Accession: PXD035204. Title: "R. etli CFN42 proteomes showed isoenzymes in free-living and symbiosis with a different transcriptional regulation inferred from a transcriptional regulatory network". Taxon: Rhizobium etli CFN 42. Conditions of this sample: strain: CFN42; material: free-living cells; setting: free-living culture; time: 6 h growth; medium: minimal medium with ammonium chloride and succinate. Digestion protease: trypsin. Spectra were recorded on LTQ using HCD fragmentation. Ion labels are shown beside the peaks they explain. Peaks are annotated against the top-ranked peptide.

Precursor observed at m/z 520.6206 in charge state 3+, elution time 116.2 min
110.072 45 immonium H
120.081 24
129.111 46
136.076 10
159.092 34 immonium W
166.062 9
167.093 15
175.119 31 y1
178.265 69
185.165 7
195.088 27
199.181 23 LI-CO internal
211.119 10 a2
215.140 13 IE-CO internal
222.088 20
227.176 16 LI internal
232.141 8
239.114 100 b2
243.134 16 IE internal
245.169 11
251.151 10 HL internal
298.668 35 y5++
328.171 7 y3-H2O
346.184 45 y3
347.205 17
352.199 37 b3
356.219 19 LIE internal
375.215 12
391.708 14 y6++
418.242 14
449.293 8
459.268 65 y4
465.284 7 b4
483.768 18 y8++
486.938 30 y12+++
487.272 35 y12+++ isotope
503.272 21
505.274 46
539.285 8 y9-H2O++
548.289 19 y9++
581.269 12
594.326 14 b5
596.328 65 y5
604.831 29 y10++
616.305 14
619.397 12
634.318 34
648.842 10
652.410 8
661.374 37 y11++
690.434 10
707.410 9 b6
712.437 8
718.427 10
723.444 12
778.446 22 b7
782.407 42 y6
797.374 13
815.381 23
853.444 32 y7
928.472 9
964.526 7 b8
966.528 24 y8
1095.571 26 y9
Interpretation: THLIELAWHLGNR (very high, 99%)
Modifications: none
Molecular formula: C71H110N22O18
Precursor error: +2.0 ppm
Explained intensity: 64%
Cleavages seen: 11 of 12
Organism: Rhizobium etli
Residues the ladder does not order: G11-N12
Apparently also in the isolation window: GWFHSSLLESAATR, charge 3, m/z 521.26; its peaks: y3 (347.205) | y4 (418.242) | y5 (505.274) | y6 (634.318) | b7 (815.381) | b8 (928.472)